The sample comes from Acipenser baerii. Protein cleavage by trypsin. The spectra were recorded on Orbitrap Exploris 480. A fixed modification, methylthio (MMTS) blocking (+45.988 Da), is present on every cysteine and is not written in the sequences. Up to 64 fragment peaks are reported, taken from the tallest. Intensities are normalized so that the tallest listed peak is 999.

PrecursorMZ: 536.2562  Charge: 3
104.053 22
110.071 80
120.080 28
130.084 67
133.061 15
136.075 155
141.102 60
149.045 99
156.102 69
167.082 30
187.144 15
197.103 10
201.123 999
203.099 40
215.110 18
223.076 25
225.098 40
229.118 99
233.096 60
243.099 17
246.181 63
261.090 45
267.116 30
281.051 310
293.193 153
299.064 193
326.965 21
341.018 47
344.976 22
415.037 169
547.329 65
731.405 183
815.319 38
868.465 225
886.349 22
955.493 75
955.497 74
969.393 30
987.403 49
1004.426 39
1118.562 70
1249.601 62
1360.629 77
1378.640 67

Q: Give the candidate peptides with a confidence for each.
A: DIEMYSHGQATQVK [confident, 99%]

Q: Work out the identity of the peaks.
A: 246.18 y(2), 731.41 y(7), 868.47 y(8), 955.50 y(9), 1118.56 y(10), 1249.60 y(11), 1378.64 y(12), 229.12 b(2), 130.08 y(1)-NH3, 1360.63 y(12)-H2O, 201.12 a(2), 197.10 internal SH-CO, 225.10 internal SH, 233.10 internal EM-CO, 261.09 internal EM, 104.05 immonium M, 110.07 immonium H, 136.08 immonium Y

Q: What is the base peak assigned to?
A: m/z 201.123, ion a(2), the first 2 residues (DI), charge 1+, minus CO.